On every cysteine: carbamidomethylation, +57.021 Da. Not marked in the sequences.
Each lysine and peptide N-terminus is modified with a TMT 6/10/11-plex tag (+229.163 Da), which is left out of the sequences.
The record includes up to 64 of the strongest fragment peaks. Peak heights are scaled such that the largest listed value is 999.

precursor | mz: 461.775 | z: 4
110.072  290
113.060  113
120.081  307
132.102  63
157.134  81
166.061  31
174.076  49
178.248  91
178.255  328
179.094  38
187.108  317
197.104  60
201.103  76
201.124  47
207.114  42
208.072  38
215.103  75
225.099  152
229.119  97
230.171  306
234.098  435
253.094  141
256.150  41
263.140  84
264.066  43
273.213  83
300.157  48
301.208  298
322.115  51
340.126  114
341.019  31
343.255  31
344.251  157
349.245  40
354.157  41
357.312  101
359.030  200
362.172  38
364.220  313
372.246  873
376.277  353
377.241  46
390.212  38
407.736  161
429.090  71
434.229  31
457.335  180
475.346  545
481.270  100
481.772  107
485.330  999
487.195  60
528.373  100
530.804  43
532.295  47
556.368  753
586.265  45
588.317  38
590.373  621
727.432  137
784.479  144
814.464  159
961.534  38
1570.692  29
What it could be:
1) AALALDVFSHDVK	0.99
Modifications: only the fixed ones | Calculated monoisotopic mass: 1843.0609 Da | From protein: Acetate kinase (ackA, B8FRT2) | Location: 298-310 | Protein's organism: Desulfitobacterium hafniense | Neutral mass: 1843.071 Da | Order taken from the database: none
Fragment matches:
110.072  290 "immonium H"
113.060  113 "?"
120.081  307 "immonium F"
132.102  63 "?"
157.134  81 "?"
166.061  31 "?"
174.076  49 "?"
178.248  91 "?"
178.255  328 "?"
179.094  38 "?"
187.108  317 "DV-CO internal"
197.104  60 "SH-CO internal"
201.103  76 "?"
201.124  47 "LD-CO internal"
207.114  42 "?"
208.072  38 "?"
215.103  75 "DV internal"
225.099  152 "SH internal"
229.119  97 "LD internal"
230.171  306 "tag ion"
234.098  435 "?"
253.094  141 "HD internal"
256.150  41 "?"
263.140  84 "?"
264.066  43 "?"
273.213  83 "a1"
300.157  48 "ALD internal"
301.208  298 "b1"
322.115  51 "SHD-H2O internal"
340.126  114 "SHD internal"
341.019  31 "?"
343.255  31 "?"
344.251  157 "a2"
349.245  40 "?"
354.157  41 "?"
357.312  101 "?"
359.030  200 "?"
362.172  38 "DVF internal"
364.220  313 "y4++"
372.246  873 "b2"
376.277  353 "y1"
377.241  46 "?"
390.212  38 "?"
407.736  161 "y5++"
429.090  71 "?"
434.229  31 "?"
457.335  180 "a3"
475.346  545 "y2"
481.270  100 "y6++"
481.772  107 "y6++ isotope"
485.330  999 "b3"
487.195  60 "FSHD internal"
528.373  100 "a4"
530.804  43 "y7++"
532.295  47 "?"
556.368  753 "b4"
586.265  45 "?"
588.317  38 "y8++"
590.373  621 "y3"
727.432  137 "y4"
784.479  144 "b6"
814.464  159 "y5"
961.534  38 "y6"
1570.692  29 "?"

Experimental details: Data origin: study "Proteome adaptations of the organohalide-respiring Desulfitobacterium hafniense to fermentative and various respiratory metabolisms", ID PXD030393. Sample origin: Desulfitobacterium hafniense DCB-2. Experimental condition: strain: DCB-2; material: cells; extract: OFF-Gel peptide fraction; fraction: 04. Proteins were digested with trypsin. Fragment spectra were generated by HCD and measured on Orbitrap Fusion Lumos.